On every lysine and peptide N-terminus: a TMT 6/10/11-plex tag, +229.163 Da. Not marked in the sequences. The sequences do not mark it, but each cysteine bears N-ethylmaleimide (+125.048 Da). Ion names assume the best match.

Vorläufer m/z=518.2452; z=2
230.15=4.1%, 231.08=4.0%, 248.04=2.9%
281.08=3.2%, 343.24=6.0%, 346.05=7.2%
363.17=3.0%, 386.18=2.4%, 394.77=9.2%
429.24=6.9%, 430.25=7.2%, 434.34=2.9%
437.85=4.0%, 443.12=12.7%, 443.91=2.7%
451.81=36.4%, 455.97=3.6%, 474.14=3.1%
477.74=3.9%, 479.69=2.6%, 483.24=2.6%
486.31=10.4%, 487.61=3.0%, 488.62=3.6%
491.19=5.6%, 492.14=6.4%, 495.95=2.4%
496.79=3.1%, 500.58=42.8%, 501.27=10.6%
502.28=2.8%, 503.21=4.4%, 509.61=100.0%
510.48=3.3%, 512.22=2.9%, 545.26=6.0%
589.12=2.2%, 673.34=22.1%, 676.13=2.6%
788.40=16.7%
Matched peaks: {"y2": 248.04, "y3": 363.17, "y4": 491.19, "b1": 343.24, "b2": 430.25, "b3": 545.26, "b4": 673.34, "b5": 788.40, "y2-H2O": 230.15, "y3-NH3": 346.05, "y4-NH3": 474.14, "y5-NH3": 589.12, "parent-H2O^2": 509.61}
Shortlist: {"ISDQDND": "near certain, 99%"}
PTMs: only the fixed ones
Monoisotopic mass: 1034.4719 Da
Precursor error: +3.8 ppm
Matched intensity: 49%
Backbone bonds with an ion: 5 of 6
Taxon: Mus musculus
Peptide ends: one end was not made by the enzyme

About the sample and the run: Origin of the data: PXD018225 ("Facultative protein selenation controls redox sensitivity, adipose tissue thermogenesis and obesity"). The sample analysed here came from Mus musculus. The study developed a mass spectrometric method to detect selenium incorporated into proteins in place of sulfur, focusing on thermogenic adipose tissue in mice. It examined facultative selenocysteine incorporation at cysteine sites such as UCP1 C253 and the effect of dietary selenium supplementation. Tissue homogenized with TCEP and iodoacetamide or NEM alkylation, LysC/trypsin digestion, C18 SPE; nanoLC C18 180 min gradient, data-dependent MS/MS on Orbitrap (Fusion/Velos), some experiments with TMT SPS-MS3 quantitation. Digested with trypsin. Spectra were acquired by CID fragmentation; the instrument was LTQ Orbitrap Velos. Low-resolution MS/MS; allow 0.5 m/z on fragment masses.